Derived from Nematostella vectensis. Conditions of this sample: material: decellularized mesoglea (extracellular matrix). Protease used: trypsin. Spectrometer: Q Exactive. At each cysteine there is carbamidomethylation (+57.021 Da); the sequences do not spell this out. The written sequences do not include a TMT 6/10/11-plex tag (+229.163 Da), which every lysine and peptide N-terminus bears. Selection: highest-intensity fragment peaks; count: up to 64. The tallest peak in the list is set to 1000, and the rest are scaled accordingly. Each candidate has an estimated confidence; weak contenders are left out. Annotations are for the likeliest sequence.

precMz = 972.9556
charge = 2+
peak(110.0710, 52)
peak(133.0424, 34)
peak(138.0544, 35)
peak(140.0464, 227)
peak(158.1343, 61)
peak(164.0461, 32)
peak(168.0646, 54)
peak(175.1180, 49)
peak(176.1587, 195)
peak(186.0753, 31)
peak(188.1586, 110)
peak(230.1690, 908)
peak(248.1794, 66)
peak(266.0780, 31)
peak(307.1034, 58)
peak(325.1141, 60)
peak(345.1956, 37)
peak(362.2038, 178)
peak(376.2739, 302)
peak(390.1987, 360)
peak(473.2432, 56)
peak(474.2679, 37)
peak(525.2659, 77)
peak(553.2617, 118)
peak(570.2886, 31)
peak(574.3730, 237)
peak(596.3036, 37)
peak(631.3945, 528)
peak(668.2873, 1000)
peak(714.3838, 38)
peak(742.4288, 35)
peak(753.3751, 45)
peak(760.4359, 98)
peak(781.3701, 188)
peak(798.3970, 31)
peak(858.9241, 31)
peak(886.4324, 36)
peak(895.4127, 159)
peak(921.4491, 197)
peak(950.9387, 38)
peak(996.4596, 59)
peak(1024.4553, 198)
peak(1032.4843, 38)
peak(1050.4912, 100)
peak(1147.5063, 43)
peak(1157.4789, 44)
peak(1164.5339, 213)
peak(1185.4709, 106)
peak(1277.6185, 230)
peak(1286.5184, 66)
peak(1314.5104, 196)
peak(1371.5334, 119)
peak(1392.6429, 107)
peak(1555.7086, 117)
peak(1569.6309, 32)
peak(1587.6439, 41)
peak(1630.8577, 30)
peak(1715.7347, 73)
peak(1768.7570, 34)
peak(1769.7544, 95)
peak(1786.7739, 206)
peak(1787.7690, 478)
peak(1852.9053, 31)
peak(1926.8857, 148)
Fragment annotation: nothing assigned
Potential peptides: no peptide assigned